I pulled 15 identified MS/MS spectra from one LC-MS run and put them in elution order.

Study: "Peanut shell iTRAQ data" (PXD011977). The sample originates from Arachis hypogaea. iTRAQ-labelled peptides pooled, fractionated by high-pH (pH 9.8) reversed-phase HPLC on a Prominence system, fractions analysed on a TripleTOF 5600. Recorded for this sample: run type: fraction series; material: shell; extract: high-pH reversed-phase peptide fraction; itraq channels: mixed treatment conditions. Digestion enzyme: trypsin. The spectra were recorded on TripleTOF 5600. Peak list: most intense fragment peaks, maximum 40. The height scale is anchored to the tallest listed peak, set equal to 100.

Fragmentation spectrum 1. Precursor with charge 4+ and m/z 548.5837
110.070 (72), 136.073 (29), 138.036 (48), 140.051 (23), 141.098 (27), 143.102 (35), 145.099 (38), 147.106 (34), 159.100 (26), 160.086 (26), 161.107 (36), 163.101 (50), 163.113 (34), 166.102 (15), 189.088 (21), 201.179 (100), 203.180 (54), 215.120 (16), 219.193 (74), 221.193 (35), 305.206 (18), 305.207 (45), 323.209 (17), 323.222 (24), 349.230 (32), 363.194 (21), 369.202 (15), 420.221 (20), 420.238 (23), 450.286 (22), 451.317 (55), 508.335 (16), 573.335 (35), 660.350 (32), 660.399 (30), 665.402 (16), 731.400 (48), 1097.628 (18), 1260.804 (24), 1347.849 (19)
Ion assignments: 363.194 y3+, 573.335 y5+, 665.402 b7-H2O++, 731.400 y7+, 1260.804 b6+, 1347.849 b7+
Ranked matches:
#1 (itraq8)-RK(itraq8)PAAQSIASPLSTR (fairly high, 90%)
Modified residues: an iTRAQ 8-plex tag on the N-terminus and an iTRAQ 8-plex tag on K2; Calculated mass: 2190.3058 Da; Precursor error: -0.1 ppm; Backbone bonds with an ion: 5 of 14; Measured neutral mass: 2190.306 Da

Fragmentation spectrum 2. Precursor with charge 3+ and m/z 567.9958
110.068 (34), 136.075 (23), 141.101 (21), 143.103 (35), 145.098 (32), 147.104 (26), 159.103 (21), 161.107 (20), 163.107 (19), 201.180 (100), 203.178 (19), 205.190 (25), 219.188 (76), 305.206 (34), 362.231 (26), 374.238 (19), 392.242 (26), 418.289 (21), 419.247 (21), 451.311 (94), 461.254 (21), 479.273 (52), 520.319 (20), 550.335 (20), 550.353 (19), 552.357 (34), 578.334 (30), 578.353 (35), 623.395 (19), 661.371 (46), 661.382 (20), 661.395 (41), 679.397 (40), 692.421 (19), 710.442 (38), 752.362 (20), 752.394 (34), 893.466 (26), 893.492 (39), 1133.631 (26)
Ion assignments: 392.242 b1+, 451.311 y1+, 479.273 b2+, 550.353 a3+, 552.357 y2+, 578.353 b3+, 623.395 y3+, 661.382 b4-H2O+, 679.397 b4+, 692.421 y4-H2O+, 710.442 y4+, 893.492 b6+
Ranked matches:
#1 (itraq8)-SSVTVDVSATK(itraq8) (high, 99%)
Modified residues: an iTRAQ 8-plex tag on the N-terminus and an iTRAQ 8-plex tag on K11; Calculated mass: 1700.9770 Da; Precursor error: -6.7 ppm; Backbone bonds with an ion: 9 of 10; Measured neutral mass: 1700.966 Da

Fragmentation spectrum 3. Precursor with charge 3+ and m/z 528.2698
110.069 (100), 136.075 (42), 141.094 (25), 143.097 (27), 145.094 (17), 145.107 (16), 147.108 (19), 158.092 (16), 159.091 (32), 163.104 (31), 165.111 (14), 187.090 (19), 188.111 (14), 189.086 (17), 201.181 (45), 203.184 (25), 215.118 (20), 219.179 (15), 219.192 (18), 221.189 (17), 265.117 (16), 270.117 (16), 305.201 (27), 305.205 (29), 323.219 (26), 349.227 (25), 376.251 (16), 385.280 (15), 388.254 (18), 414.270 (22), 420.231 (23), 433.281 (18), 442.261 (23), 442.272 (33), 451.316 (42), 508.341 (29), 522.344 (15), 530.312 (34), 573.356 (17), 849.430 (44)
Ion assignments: 110.069 immonium H, 136.075 immonium Y, 158.092 y1-NH3+, 414.270 a1+, 442.272 b1+, 530.312 y4+, 849.430 y7+
Ranked matches:
#1 (itraq8)-HEYGFDLQNR (fairly high, 90%)
Modified residues: an iTRAQ 8-plex tag on the N-terminus; Calculated mass: 1581.7843 Da; Precursor error: +2.1 ppm; Backbone bonds with an ion: 3 of 9; Measured neutral mass: 1581.788 Da

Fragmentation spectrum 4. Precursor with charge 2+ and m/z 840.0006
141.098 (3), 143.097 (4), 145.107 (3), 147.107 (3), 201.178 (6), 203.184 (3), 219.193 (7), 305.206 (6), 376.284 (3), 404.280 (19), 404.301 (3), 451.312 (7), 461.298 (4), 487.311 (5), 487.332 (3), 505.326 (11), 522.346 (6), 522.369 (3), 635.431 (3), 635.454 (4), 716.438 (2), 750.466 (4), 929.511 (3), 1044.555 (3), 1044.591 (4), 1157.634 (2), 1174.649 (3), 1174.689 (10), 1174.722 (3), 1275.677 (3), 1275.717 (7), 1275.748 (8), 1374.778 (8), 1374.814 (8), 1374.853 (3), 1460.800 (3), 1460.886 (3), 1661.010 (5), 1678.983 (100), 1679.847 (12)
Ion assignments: 376.284 a1+, 404.280 b1+, 451.312 y1+, 487.311 b2-H2O+, 505.326 b2+, 522.346 y2+, 635.431 y3+, 716.438 b4+, 750.466 y4+, 1044.555 b7+, 1157.634 b8+, 1174.689 y8+, 1275.717 y9+, 1678.983 prec+
Ranked matches:
#1 (itraq8)-VTPNNVDIAK(itraq8) (high, 99%)
Modified residues: an iTRAQ 8-plex tag on the N-terminus and an iTRAQ 8-plex tag on K10; Calculated mass: 1677.9875 Da; Precursor error: -0.5 ppm; Backbone bonds with an ion: 7 of 9; Measured neutral mass: 1677.987 Da

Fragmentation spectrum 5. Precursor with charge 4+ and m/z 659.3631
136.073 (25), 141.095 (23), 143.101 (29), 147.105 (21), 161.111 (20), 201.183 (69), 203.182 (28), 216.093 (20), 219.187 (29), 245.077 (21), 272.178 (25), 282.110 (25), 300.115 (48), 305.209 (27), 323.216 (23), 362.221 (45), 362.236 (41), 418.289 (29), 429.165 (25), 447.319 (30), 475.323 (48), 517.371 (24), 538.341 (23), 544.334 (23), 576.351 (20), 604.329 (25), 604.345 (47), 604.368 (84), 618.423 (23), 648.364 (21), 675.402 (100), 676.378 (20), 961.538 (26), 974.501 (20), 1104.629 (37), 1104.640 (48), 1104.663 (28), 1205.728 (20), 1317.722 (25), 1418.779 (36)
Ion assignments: 272.178 y2+, 362.236 b1+, 429.165 int. PSDE, 447.319 a2+, 475.323 b2+, 604.368 b3+, 675.402 b4+, 974.501 b7+, 1104.640 y7+, 1317.722 prec++, 1418.779 y10+
Ranked matches:
#1 (itraq8)-GIEAPSDELTNVGQTNK(itraq8)PR (fairly high, 90%)
Modified residues: an iTRAQ 8-plex tag on the N-terminus and an iTRAQ 8-plex tag on K17; Calculated mass: 2633.4234 Da; Precursor error: -0.0 ppm; Backbone bonds with an ion: 8 of 18; Measured neutral mass: 2633.423 Da

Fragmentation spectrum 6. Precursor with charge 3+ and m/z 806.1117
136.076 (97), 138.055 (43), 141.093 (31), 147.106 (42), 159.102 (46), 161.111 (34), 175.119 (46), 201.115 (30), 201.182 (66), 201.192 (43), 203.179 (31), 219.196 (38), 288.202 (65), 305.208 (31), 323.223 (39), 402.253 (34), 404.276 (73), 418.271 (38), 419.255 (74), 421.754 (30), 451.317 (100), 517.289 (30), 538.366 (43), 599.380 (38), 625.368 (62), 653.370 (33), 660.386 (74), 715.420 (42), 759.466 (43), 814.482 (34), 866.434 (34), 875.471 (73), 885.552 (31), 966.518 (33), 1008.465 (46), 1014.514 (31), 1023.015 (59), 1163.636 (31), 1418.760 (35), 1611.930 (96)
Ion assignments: 136.076 immonium Y, 305.208 whole tag, 404.276 b1+, 451.317 y1+, 715.420 y3+, 814.482 y4+, 875.471 b6+
Ranked matches:
#1 (itraq8)-VEADGVTNDVNIAVYTK(itraq8) (fairly high, 90%)
Modified residues: an iTRAQ 8-plex tag on the N-terminus and an iTRAQ 8-plex tag on K17; Calculated mass: 2415.3107 Da; Precursor error: +1.1 ppm; Backbone bonds with an ion: 5 of 16; Measured neutral mass: 2415.313 Da

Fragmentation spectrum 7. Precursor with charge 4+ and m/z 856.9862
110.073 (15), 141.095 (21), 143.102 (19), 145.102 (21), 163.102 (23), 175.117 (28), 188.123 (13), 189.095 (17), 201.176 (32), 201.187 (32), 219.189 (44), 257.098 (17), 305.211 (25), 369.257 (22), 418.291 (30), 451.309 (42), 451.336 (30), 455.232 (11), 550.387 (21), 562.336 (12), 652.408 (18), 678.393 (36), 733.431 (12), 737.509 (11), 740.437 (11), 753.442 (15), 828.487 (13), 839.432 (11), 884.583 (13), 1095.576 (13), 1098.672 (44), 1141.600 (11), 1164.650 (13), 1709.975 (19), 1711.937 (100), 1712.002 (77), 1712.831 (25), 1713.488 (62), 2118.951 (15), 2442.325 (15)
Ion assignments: 305.211 whole tag, 369.257 b1++, 451.309 y1+, 550.387 y2+, 737.509 b1+, 884.583 b2+, 1098.672 b4+
Ranked matches:
#1 (itraq8)-K(itraq8)FVDISK(itraq8)EDLELGDEDEVK(itraq8) (fairly high, 90%)
Modified residues: an iTRAQ 8-plex tag on the N-terminus, an iTRAQ 8-plex tag on K1, an iTRAQ 8-plex tag on K7 and an iTRAQ 8-plex tag on K19; Calculated mass: 3423.9060 Da; Precursor error: +2.8 ppm; Backbone bonds with an ion: 5 of 18; Measured neutral mass: 3423.916 Da

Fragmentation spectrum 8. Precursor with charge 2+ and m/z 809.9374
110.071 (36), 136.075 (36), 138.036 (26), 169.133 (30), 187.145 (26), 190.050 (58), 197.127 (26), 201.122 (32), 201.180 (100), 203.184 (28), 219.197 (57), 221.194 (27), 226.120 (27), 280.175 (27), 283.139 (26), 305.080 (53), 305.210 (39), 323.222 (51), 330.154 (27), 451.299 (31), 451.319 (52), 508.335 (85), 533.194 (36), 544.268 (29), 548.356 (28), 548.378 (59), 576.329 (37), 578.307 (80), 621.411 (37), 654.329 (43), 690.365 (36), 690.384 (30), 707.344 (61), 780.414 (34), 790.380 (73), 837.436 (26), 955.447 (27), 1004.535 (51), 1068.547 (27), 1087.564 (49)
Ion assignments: 190.050 b1+, 305.080 b2+, 305.210 whole tag, 451.319 y1+, 533.194 b4+, 548.378 y2+
Ranked matches:
#1 (ac)-M(ox)DLDLSPQLPK(itraq8) (high, 99%)
Modified residues: acetylation on the N-terminus, oxidation on M1 and an iTRAQ 8-plex tag on K11; Calculated mass: 1617.8591 Da; Precursor error: +0.7 ppm; Backbone bonds with an ion: 5 of 10; Measured neutral mass: 1617.860 Da

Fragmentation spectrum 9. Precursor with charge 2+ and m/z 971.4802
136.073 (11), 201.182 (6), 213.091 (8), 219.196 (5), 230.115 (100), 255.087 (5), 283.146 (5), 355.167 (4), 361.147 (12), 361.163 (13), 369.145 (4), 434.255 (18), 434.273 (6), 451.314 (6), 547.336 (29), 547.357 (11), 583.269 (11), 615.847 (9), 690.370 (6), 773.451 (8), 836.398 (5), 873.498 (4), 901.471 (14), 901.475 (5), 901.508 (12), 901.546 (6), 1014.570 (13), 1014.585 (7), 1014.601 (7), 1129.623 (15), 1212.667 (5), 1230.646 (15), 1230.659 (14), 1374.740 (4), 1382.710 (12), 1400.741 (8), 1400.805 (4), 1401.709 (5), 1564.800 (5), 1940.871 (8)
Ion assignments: 136.073 immonium Y, 213.091 y2-NH3+, 230.115 y2+, 434.255 b1+, 547.336 b2+, 873.498 a5+, 901.508 b5+, 1014.585 b6+, 1129.623 b7+, 1230.646 b8+, 1400.741 b10-H2O+, 1401.709 b10-NH3+, 1564.800 b11-NH3+
Ranked matches:
#1 (itraq8)-ELPEQIDTSTYMPN (high, 99%)
Modified residues: an iTRAQ 8-plex tag on the N-terminus; Calculated mass: 1940.9344 Da; Precursor error: +5.9 ppm; Backbone bonds with an ion: 7 of 13; Measured neutral mass: 1940.946 Da

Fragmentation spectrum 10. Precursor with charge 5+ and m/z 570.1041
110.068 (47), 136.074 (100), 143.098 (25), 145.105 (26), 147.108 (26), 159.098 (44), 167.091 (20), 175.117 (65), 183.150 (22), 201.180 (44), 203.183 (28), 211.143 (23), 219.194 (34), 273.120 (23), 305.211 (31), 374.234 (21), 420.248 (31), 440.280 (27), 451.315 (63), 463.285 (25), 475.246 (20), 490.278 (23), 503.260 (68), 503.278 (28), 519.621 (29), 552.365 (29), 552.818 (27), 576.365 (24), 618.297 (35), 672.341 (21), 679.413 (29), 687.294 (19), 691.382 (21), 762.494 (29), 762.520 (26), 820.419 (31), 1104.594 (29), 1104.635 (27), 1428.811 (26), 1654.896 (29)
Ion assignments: 175.117 y1+, 273.120 y2-NH3+, 305.211 whole tag, 420.248 b1+, 503.260 y5+, 519.621 b8+++, 552.818 b4++, 1104.635 b4+, 1428.811 b7+
Ranked matches:
#1 (itraq8)-DHDK(itraq8)PVQQVIVEMTDGGVDR (fairly high, 90%)
Modified residues: an iTRAQ 8-plex tag on the N-terminus and an iTRAQ 8-plex tag on K4; Calculated mass: 2845.4854 Da; Precursor error: -0.4 ppm; Backbone bonds with an ion: 6 of 19; Measured neutral mass: 2845.484 Da

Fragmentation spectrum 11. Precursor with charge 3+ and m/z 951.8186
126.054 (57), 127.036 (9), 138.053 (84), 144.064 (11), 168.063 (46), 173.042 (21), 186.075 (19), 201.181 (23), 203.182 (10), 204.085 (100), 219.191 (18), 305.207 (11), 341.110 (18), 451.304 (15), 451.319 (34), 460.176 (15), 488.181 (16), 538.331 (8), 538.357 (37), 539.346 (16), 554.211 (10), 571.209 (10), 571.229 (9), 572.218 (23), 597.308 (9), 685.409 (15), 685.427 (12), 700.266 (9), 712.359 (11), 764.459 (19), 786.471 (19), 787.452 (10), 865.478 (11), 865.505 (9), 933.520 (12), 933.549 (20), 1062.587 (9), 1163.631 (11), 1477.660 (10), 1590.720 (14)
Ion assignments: 451.319 y1+, 597.308 b2+, 712.359 b3+, 764.459 y4+, 865.505 y5+, 1062.587 y17-H2O++, 1477.660 b10+, 1590.720 b11+
Ranked matches:
#1 (itraq8)-YEDNFDSTSNLVVTVTPTDK(itraq8) (fairly high, 90%)
Modified residues: an iTRAQ 8-plex tag on the N-terminus and an iTRAQ 8-plex tag on K20; Calculated mass: 2852.4541 Da; Precursor error: -7.1 ppm; Backbone bonds with an ion: 7 of 19; Measured neutral mass: 2852.434 Da

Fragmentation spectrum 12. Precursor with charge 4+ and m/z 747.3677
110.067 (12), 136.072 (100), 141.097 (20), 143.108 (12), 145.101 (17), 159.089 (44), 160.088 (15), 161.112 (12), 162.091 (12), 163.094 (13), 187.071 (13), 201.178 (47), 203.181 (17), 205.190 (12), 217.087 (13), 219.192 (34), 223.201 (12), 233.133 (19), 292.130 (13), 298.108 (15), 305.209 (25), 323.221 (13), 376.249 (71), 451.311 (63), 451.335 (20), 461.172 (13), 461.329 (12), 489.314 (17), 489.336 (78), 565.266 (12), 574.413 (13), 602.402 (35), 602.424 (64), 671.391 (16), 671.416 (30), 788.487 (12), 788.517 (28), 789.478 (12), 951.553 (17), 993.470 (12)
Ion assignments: 136.072 immonium Y, 159.089 immonium W, 305.209 whole tag, 376.249 b1+, 451.311 y1+, 461.329 a2+, 489.336 b2+, 574.413 a3+, 602.424 b3+, 671.391 y3+, 788.487 b4+, 951.553 b5+
Ranked matches:
#1 (itraq8)-ALLWYQGESDTSSEEDAEGYK(itraq8) (fairly high, 90%)
Modified residues: an iTRAQ 8-plex tag on the N-terminus and an iTRAQ 8-plex tag on K21; Calculated mass: 2985.4341 Da; Precursor error: +2.5 ppm; Backbone bonds with an ion: 7 of 20; Measured neutral mass: 2985.442 Da

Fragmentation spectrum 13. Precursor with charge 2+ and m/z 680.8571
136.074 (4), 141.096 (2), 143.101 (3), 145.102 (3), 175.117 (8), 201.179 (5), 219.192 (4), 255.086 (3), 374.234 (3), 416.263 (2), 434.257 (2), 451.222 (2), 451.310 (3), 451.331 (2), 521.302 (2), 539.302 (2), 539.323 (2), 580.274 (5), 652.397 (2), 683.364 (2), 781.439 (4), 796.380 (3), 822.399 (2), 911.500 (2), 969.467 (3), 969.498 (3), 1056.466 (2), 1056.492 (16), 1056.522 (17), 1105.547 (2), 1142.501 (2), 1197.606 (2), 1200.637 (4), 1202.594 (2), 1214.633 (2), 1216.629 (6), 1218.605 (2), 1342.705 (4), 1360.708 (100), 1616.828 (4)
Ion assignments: 175.117 y1+, 451.222 y3+, 521.302 b2-H2O+, 580.274 y4+, 652.397 b3+, 781.439 b4+, 822.399 y6+, 969.467 y7+, 1360.708 prec+
Ranked matches:
#1 (itraq8)-SFLEEFER (fairly high, 90%)
Modified residues: an iTRAQ 8-plex tag on the N-terminus; Calculated mass: 1359.6977 Da; Precursor error: +1.4 ppm; Backbone bonds with an ion: 6 of 7; Measured neutral mass: 1359.700 Da

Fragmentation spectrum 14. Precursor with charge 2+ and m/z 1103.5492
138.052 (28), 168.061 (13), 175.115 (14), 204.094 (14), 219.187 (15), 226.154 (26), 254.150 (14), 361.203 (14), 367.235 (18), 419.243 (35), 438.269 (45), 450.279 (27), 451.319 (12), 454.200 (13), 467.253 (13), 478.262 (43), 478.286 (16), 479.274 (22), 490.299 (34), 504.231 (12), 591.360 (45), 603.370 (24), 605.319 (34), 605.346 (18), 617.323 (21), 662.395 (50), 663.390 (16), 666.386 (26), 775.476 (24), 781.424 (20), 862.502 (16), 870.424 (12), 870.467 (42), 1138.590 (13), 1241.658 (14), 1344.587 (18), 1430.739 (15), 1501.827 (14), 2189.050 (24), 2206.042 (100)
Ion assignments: 175.115 y1+, 361.203 y2+, 490.299 b2+, 603.370 b3+, 605.319 y4+, 1138.590 b7+, 1344.587 y10+
Ranked matches:
#1 (itraq8)-NAIC(cam)VFEQYGDIMWR (high, 99%)
Modified residues: an iTRAQ 8-plex tag on the N-terminus and carbamidomethylation on C4; Calculated mass: 2205.0654 Da; Precursor error: +8.4 ppm; Backbone bonds with an ion: 7 of 14; Measured neutral mass: 2205.084 Da

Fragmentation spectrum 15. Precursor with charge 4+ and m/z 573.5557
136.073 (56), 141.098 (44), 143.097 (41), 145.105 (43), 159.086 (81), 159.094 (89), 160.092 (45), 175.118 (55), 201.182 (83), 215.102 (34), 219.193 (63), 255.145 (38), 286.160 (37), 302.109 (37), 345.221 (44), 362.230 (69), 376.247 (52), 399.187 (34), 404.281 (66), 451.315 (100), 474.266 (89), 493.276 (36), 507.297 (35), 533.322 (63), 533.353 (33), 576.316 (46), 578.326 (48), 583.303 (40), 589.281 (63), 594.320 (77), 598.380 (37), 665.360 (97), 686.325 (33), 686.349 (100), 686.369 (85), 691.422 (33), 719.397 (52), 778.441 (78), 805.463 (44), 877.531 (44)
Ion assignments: 159.094 immonium W, 175.118 y1+, 345.221 y3+, 362.230 b1+, 474.266 y4+, 493.276 b2+, 576.316 b3-H2O+, 594.320 b3+, 665.360 b4+, 686.349 y6+, 778.441 b5+
Ranked matches:
#1 (itraq8)-GMTALVWLGSAVDPDEGIR (high, 99%)
Modified residues: an iTRAQ 8-plex tag on the N-terminus; Calculated mass: 2290.1934 Da; Precursor error: +0.1 ppm; Backbone bonds with an ion: 9 of 18; Measured neutral mass: 2290.194 Da